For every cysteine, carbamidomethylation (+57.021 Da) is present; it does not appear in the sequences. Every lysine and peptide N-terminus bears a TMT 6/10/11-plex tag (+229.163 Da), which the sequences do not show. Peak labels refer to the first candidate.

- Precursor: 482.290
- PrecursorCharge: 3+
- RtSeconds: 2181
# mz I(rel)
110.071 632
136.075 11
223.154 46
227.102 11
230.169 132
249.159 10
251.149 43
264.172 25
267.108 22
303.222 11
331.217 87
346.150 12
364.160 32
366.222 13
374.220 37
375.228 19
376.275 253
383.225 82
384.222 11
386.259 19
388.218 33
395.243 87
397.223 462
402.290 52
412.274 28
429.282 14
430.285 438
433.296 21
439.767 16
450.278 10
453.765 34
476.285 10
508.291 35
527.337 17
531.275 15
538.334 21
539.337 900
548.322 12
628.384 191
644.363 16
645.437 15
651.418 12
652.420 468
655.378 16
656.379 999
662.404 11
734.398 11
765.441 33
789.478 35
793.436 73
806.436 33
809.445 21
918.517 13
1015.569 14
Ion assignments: 376.275 (y1 +K), 539.337 (y2 +Y), 652.420 (y3 +L), 789.478 (y4 +H), 395.243 (y4(2+)), 918.517 (y5 +E), 1015.569 (y6 +P), 508.291 (y6(2+)), 331.217 (b1 +T), 430.285 (b2 +V), 527.337 (b3 +P), 656.379 (b4 +E), 793.436 (b5 +H), 397.223 (b5(2+)), 453.765 (b6(2+) +L), 412.274 (b2-H2O), 388.218 (b5-H2O(2+)), 303.222 (a1), 402.290 (a2), 628.384 (a4), 765.441 (a5), 476.285 (precursor-H2O(3+)), 223.154 (int HL-CO), 227.102 (int PE), 251.149 (int HL), 267.108 (int EH), 346.150 (int PEH-H2O), 364.160 (int PEH), 110.071 (imm(H)), 136.075 (imm(Y)), 230.169 (whole tag)
Putative peptide: TVPEHLYK (0.99)
Modified residues: only the fixed ones
Chemical formula: C62[13C]8H111N13[15N]2O17
Monoisotopic mass: 1443.8491 Da
Matched intensity: 92%
Bonds covered: 7 of 7
Taxon: Felis catus

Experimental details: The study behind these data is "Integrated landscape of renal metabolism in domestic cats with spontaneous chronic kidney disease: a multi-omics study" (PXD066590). This sample is of Felis catus origin. Conditions of this sample: material: kidney cortex. Digestion enzyme: trypsin. MS used: Orbitrap Fusion Lumos.